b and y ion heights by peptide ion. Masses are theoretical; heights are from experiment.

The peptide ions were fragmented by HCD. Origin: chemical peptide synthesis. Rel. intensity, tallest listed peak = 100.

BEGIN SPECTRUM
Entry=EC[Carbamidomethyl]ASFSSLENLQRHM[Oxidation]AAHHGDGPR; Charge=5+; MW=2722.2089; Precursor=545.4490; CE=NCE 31
#mass	Intensity %	ion
710.340	100.0	y19^3
614.624	81.4	y16^3
681.329	67.4	y18^3
329.193	58.0	y3
571.610	45.7	y15^3
652.319	41.6	y17^3
319.654	32.7	y6^2
501.242	32.3	y5
495.901	21.1	y13^3
638.300	16.5	y6
759.363	15.7	y20^3
290.081	15.2	b2
533.595	13.6	y14^3
272.172	9.8	y2
788.373	9.1	y21^3
388.183	8.5	y7^2
175.119	6.5	y1
775.359	5.9	y7
601.268	5.7	y11^2
448.150	5.6	b4
459.220	4.5	y9^2
532.738	4.5	y10^2
743.347	4.4	y13^2
679.318	4.3	y12^2
453.215	4.2	y12^3
856.911	4.1	y15^2
921.432	3.9	y16^2
423.702	3.8	y8^2
361.118	3.3	b3
917.434	3.2	y9
444.220	3.0	y4
602.935	2.3	b15^3
END SPECTRUM

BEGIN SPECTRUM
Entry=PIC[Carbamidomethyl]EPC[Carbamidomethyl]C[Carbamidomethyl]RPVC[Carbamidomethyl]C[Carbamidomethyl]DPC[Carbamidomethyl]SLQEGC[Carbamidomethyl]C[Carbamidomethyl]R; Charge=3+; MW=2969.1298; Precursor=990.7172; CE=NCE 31
#mass	Intensity %	ion
1266.502	100.0	y10
1235.967	85.1	y19^2
1380.504	59.4	y21^2
1381.529	47.2	y11
371.175	33.8	b3
211.144	32.5	b2
552.202	22.5	y4
500.217	18.0	b4
1300.488	15.2	y20^2
809.303	13.5	y6
681.244	13.2	y5
1009.419	10.8	y8
633.755	10.7	y10^2
1169.450	7.6	y9
1187.441	6.5	y18^2
1704.642	5.9	b13
175.119	5.3	y1
922.387	5.0	y7
1107.425	4.9	y17^2
1073.432	4.6	b8
1027.410	4.4	y16^2
1897.712	4.3	y15
495.180	4.1	y3
END SPECTRUM

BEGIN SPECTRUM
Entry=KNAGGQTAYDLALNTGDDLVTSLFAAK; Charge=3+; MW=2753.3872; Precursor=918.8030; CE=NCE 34
#mass	Intensity %	ion
737.419	100.0	y7
1006.459	98.5	b10
836.488	61.7	y8
436.255	59.9	y4
1190.580	58.8	b12
728.369	48.4	b8
1236.647	44.4	y12
289.187	42.8	y3
636.372	39.0	y6
503.733	37.9	b10^2
218.150	29.0	y2
1119.543	28.4	b11
657.331	25.7	b7
549.340	24.8	y5
1337.695	24.7	y13
1303.664	24.7	b13
147.113	23.4	y1
1451.738	23.2	y14
556.284	23.1	b6
891.432	22.9	b9
1064.599	20.7	y10
949.572	20.4	y9
1179.626	15.5	y11
560.275	15.4	b11^2
1304.648	13.4	b26^2
595.794	11.9	b12^2
1192.603	8.6	y23^2
1417.707	7.5	b14
314.182	7.3	b3
364.688	7.2	b8^2
243.145	6.4	b2
428.225	6.1	b5
446.220	5.9	b9^2
1564.822	4.8	y15
371.204	4.6	b4
726.372	4.4	y14^2
903.419	3.9	b18^2
145.097	3.1	y3^2
669.351	2.9	y13^2
1103.535	2.8	b22^2
759.881	2.6	b15^2
709.357	2.5	b14^2
788.392	2.0	b16^2
END SPECTRUM

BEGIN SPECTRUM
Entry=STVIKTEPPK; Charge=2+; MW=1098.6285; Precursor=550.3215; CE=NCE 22
#mass	Intensity %	ion
341.218	100.0	y3
456.282	46.1	y8^2
759.425	43.0	b7
812.488	23.9	y7
699.404	23.3	y6
288.155	22.7	b3
571.309	21.9	y5
401.239	15.7	b4
189.087	14.4	b2
244.166	12.2	y2
911.556	10.4	y8
506.806	7.7	y9^2
406.747	7.0	y7^2
428.742	5.7	b8^2
856.477	5.4	b8
470.261	3.9	y4
630.382	3.3	b6
477.269	2.7	b9^2
529.334	2.7	b5
350.205	1.8	y6^2
147.113	1.7	y1
END SPECTRUM

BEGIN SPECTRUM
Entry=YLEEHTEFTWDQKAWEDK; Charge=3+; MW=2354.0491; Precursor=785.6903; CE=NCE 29
#mass	Intensity %	ion
262.140	100.0	y2
1039.958	88.7	y16^2
776.394	84.6	y6
648.299	82.7	y5
277.155	81.3	b2
910.916	65.3	y14^2
1019.479	62.4	y8
147.113	61.5	y1
577.262	58.3	y4
902.389	51.4	b7
904.452	35.6	y7
1150.505	35.0	b9
1205.559	33.3	y9
1451.611	33.2	b11
1049.457	32.5	b8
773.346	29.8	b6
975.437	28.7	y15^2
406.197	28.4	b3
672.299	27.4	b5
1096.500	26.4	y17^2
452.730	26.3	y7^2
391.182	26.3	y3
1306.606	24.7	y10
842.386	23.7	y13^2
603.283	21.7	y9^2
889.905	17.0	b14^2
1104.979	16.1	b17^2
653.807	14.2	y10^2
510.243	11.7	y8^2
1683.765	10.0	y13
END SPECTRUM

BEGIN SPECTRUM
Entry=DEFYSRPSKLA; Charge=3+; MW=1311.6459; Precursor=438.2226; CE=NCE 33
#mass	Intensity %	ion
461.261	100.0	y8^2
245.077	97.8	b2
203.139	63.9	y2
379.730	54.2	y7^2
534.795	50.4	y9^2
758.452	34.7	y7
921.515	15.2	y8
515.319	9.8	y5
336.214	6.3	y6^2
331.234	5.6	y3
392.145	3.1	b3
671.420	3.0	y6
599.317	2.4	y10^2
258.163	1.4	y5^2
612.306	1.1	b10^2
418.266	1.0	y4
END SPECTRUM